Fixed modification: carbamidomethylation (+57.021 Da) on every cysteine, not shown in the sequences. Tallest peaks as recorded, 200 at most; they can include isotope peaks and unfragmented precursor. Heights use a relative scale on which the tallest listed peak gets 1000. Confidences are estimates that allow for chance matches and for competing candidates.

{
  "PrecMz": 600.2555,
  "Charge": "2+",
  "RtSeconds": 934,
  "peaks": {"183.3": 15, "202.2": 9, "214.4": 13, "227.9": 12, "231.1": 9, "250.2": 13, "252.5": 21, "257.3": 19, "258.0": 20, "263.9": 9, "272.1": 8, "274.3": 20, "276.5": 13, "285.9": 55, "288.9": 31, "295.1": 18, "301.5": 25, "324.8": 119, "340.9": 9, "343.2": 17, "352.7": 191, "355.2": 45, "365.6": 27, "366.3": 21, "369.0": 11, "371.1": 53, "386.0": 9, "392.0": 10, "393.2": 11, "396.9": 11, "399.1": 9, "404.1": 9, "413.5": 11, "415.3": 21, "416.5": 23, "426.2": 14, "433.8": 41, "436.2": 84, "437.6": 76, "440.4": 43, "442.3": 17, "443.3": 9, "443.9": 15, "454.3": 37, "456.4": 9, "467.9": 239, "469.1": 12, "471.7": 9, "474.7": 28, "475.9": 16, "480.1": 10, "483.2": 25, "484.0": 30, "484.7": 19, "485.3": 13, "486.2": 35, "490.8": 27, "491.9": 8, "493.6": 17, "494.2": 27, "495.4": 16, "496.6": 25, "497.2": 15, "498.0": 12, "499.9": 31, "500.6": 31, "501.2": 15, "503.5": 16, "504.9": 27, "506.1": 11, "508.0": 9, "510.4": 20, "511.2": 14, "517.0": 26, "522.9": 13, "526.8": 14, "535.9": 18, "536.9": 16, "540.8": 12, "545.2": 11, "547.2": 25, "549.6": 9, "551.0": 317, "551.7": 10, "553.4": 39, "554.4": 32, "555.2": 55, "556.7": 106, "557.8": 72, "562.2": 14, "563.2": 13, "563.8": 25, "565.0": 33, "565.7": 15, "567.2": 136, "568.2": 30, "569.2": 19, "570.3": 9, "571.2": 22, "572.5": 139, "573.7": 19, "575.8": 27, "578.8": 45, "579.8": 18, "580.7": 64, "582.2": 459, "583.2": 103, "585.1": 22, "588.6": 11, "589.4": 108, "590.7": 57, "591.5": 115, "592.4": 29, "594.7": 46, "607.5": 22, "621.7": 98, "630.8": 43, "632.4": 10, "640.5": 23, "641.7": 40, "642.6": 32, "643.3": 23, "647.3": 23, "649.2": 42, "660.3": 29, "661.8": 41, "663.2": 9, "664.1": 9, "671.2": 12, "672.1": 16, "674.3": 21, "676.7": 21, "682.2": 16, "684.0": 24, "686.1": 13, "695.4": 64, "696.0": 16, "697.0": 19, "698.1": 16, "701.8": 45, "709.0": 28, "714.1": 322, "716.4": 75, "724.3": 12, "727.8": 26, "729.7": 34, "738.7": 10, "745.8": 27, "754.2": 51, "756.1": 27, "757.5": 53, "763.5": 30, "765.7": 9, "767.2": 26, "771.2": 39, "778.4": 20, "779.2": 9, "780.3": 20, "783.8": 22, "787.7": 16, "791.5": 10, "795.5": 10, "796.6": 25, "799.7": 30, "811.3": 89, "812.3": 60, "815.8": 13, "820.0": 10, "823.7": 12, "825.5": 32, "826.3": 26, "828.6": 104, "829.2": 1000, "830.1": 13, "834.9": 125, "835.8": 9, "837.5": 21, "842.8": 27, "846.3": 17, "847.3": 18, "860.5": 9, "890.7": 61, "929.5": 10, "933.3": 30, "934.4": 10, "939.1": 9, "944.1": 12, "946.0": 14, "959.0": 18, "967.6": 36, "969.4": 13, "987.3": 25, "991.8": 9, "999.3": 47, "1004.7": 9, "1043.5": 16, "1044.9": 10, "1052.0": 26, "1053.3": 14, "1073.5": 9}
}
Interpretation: EAGIDYDM[+15.9949]NR [high, 99%]
Modified residues: oxidation on M8
Elemental formula: C48H74N14O20S
Matched intensity: 25%
From protein: Dihydroxy-acid dehydratase (ilvD, A0A2T5IPE6)
Residues: 283-292
Taxon: Trichococcus patagoniensis
Observed mass: 1198.496 Da
Peak assignments: 288.9 -> y2 | 371.1 -> b4 | 436.2 -> y3 | 486.2 -> b5 | 551.0 -> y4 | 649.2 -> b6 | 714.1 -> y5 | 811.3 -> y6-H2O | 829.2 -> y6 | 830.1 -> y6 iso1 | 999.3 -> y8

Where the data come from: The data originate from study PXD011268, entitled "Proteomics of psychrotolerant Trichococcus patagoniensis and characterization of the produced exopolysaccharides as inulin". The sample comes from Trichococcus patagoniensis. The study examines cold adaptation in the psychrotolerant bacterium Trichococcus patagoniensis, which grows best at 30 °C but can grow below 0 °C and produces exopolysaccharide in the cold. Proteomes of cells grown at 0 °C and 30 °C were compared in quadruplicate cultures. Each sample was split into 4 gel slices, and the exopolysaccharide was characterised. Sample details: strain: DSM 18806T; material: cells; treatment: growth at 30 °C; extract: French press lysate, in-gel tryptic digest; fraction: gel slice a. Digest: trypsin. Spectra from LTQ Orbitrap, fragmentation method CID. Fragments were measured at unit resolution, so match them within 0.5 m/z.